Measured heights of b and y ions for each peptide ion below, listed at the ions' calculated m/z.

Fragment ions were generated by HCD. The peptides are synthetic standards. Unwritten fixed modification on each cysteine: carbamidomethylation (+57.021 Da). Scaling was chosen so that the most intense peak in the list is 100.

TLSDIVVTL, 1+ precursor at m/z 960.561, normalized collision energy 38
{132.102, 1} = y1
{215.139, 92} = b2
{233.150, 13} = y2
{302.171, 17} = b3
{417.198, 100} = b4
{530.282, 17} = b5
{629.350, 3} = b6

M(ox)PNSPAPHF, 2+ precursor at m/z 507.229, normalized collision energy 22
{245.095, 40} = b2
{284.648, 20} = y5^2
{400.198, 60} = y3
{424.690, 100} = b8^2
{433.711, 40} = y8^2
{446.170, 40} = b4
{568.288, 80} = y5
{614.260, 40} = b6
{655.320, 40} = y6
{769.363, 60} = y7
{866.416, 40} = y8

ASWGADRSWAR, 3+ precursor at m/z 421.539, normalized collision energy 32
{159.076, 8} = b2
{175.119, 14} = y1
{246.156, 3} = y2
{338.188, 17} = y5^2
{395.701, 3} = y6^2
{431.220, 7} = y7^2
{432.235, 3} = y3
{459.731, 100} = y8^2
{519.267, 8} = y4
{544.749, 3} = b10^2
{552.770, 61} = y9^2
{596.286, 32} = y10^2
{744.342, 3} = b7

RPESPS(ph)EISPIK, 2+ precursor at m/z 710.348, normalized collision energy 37
{147.113, 80} = y1
{254.161, 30} = b2
{260.197, 26} = y2
{357.250, 100} = y3
{444.282, 49} = y4
{470.236, 21} = b4
{557.366, 7} = y5
{863.329, 6} = b7

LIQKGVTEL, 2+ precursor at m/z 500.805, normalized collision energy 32
{132.102, 100} = y1
{227.175, 52} = b2
{261.145, 7} = y2
{355.234, 17} = b3
{362.192, 10} = y3
{540.350, 7} = b5
{639.419, 20} = b6
{646.377, 39} = y6
{740.466, 16} = b7
{774.436, 83} = y7
{869.509, 23} = b8
{887.520, 32} = y8

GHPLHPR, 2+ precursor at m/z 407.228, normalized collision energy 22
{195.088, 62} = b2
{272.172, 3} = y2
{310.187, 9} = y5^2
{409.231, 3} = y3
{522.315, 2} = y4
{542.283, 1} = b5
{619.367, 100} = y5